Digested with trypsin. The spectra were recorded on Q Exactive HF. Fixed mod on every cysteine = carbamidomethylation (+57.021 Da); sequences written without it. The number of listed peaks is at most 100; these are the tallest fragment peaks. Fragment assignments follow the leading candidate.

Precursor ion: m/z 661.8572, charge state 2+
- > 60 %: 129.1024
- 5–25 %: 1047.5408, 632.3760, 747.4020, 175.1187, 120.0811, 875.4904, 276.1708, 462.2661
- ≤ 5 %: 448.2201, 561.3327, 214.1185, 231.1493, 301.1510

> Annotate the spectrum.
y1+ 175.1187; y4+ 462.2661; y5+ 561.3327; y6+ 632.3760; y7+ 747.4020; y8+ 875.4904; y10+ 1047.5408; b2+ 276.1708; b4+ 448.2201; internal KGD 301.1510; imm(F) 120.0811

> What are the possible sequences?
FKGDKDAVSTVR
Estimated confidence: high

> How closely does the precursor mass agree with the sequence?
The mass error is +0.6 ppm, as the calculated m/z is 661.8568.

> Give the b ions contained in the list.
b2 and b4.